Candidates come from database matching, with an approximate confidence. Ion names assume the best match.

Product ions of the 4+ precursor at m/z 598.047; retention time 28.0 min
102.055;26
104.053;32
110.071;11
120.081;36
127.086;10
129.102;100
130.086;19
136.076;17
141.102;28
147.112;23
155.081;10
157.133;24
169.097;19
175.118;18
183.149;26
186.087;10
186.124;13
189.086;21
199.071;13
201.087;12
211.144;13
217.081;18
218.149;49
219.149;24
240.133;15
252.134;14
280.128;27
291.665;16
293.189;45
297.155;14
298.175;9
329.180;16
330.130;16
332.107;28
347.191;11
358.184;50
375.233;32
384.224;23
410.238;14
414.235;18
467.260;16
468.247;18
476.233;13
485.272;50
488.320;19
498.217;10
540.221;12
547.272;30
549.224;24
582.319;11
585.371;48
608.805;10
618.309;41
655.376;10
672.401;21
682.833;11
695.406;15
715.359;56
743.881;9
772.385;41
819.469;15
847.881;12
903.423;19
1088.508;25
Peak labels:
mz,ion
147.112,y1
218.149,y2
347.191,y3
476.233,y4
547.272,y5
618.309,y6
715.359,y7
358.184,y7++
772.385,y8
903.423,y9
1088.508,y11
608.805,y12++
847.881,y16++
414.235,b3
485.272,b4
582.319,b5
291.665,b5++
695.406,b6
743.881,b13++
129.102,y1-H2O
130.086,y1-NH3
329.180,y3-H2O
297.155,b2-H2O
467.260,b4-H2O
468.247,b4-NH3
127.086,internal GP-CO
141.102,internal AP-CO
155.081,internal GP
169.097,internal AP
183.149,internal PL-CO
186.087,internal GQ
186.124,internal KG
189.086,internal SE-CO
199.071,internal SE-H2O
201.087,internal AE
211.144,internal PL
217.081,internal SE
240.133,internal PAA
298.175,internal PLS
330.130,internal AEE
332.107,internal SED
498.217,internal PAAEE
102.055,immonium E
104.053,immonium M
120.081,immonium F
Peptide candidates:
* (cam)-EKVAPLSEDFKGQMGPAAEEAK (confidence 50%)
* EK(cam)VAPLSEDFKGQMGPAAEEAK (confidence 25%)
* none of these (confidence 25%)
Precursor neutral mass: 2388.159 Da

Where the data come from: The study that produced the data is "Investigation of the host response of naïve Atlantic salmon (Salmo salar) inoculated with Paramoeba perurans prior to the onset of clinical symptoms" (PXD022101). Organism(s): Salmo salar. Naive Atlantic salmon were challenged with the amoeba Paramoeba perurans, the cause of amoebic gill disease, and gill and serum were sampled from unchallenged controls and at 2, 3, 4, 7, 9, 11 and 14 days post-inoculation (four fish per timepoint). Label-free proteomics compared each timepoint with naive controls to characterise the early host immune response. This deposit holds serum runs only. Experimental condition: material: blood serum. The peptides result from digestion with trypsin. Spectra from Q Exactive, fragmentation method HCD.